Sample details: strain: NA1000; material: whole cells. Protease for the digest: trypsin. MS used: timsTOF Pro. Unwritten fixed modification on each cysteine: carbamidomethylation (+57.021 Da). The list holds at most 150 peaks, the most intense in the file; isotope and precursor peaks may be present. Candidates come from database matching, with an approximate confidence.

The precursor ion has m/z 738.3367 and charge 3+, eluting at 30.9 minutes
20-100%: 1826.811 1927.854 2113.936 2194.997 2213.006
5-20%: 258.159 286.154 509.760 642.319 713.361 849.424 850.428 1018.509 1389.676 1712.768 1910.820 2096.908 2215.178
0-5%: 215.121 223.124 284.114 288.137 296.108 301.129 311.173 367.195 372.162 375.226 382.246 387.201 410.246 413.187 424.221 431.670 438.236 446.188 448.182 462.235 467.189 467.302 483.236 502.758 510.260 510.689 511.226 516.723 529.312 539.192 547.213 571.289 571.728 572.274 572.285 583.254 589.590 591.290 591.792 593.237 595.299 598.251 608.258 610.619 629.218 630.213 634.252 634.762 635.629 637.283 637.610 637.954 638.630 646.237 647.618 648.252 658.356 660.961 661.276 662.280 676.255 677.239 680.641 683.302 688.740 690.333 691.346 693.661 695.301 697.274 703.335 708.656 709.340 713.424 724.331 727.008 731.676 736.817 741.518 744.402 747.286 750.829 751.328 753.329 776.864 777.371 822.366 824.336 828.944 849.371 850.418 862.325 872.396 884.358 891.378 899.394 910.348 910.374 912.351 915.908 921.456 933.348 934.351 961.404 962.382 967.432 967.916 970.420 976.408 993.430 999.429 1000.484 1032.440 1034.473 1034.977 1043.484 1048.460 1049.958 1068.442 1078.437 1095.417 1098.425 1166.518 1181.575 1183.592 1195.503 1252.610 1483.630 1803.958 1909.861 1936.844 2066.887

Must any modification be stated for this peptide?
Modifications to report: none.

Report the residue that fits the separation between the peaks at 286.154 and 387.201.
Taking the difference yields 101.047, in agreement with threonine (T), residue mass 101.048.

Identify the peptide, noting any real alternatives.
VWTNCYHAYPAHAAFGGYK 0.99

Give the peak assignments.
a2 258.16
b2 286.15
internal-WT 288.14
internal-YH 301.13
y3 367.20
b3 387.20
y4 424.22
b4-H2O 483.24
y10++ 509.76
y10++ isotope 510.26
b8++ 516.72
internal-TNCY 539.19
y5 571.29
y11++ 591.29
y11++ isotope 591.79
internal-PAHAAF 595.30
b9++ 598.25
y6 642.32
b5 661.28
b5 isotope 662.28
y7 713.36
b12++ 750.83
b12++ isotope 751.33
y14++ 776.86
y14++ isotope 777.37
b6 824.34
y8 850.43
y9 921.46
b7 961.40
y10 1018.51
b8 1032.44
y18-H2O++ 1048.46
y11 1181.58
b9 1195.50
y12 1252.61
y13 1389.68
b12-NH3 1483.63
y15 1712.77
y16 1826.81
y17-H2O 1909.86
y17-NH3 1910.82
y17 1927.85
b18 2066.89
y18-NH3 2096.91
y18 2113.94
precursor 2213.01

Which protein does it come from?
Aldehyde dehydrogenase (CCNA_03695, A0A0H3CCV8), residues 454 to 472.

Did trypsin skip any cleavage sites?
There are none.